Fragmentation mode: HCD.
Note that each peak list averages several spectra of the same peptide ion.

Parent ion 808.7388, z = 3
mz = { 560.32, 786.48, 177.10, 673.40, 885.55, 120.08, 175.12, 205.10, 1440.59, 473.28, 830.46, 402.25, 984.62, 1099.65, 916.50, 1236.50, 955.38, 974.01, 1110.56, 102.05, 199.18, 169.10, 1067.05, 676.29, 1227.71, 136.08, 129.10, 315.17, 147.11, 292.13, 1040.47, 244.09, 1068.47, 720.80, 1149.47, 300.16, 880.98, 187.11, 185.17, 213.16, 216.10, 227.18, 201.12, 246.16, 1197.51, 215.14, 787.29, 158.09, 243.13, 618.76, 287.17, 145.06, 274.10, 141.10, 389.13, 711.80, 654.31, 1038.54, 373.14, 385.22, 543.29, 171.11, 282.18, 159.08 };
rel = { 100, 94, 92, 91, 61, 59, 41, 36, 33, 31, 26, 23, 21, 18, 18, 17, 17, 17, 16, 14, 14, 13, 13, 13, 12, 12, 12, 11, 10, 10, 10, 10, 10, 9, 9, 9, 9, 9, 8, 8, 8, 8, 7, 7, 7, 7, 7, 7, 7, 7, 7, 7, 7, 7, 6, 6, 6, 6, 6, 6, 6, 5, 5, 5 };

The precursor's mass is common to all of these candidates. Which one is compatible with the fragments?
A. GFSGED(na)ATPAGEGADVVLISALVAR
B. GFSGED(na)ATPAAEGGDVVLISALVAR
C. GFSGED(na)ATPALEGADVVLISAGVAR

Answer: C, GFSGED(na)ATPALEGADVVLISAGVAR. Series b and y, matched ions: 10 for A, 10 for B and 22 for C.

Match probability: 99%
Peak annotations: 102.05: immonium E | 120.08: immonium F | 141.10: int(PA-CO) | 145.06: int(SG) | 158.09: y1-NH3 | 159.08: int(SA) | 169.10: int(PA) | 171.11: int(VA) | 175.12: y1 | 177.10: a2 | 185.17: int(VL-CO) | 199.18: int(LI-CO) | 201.12: int(IS) | 205.10: b2 | 213.16: int(VL) | 215.14: int(LE-CO) | 216.10: int(SAG) | 227.18: int(LI) | 243.13: int(LE) | 244.09: int(GAD) | 246.16: y2 | 274.10: int(SGE) | 282.18: int(PAL) | 292.13: b3 | 300.16: int(LEG) | 315.17: int(SAGV) | 373.14: int(EGAD) | 385.22: y4-NH3 | 402.25: y4 | 473.28: y5 | 543.29: y6-NH3 | 560.32: y6 | 673.40: y7 | 786.48: y8 | 787.29: b8 | 885.55: y9 | 955.38: b10 | 974.01: y20++ | 984.62: y10 | 1038.54: y21++ | 1040.47: a11 | 1067.05: y22++ | 1068.47: b11 | 1099.65: y11 | 1110.56: y23++ | 1197.51: b12 | 1227.71: y13 | 1440.59: b15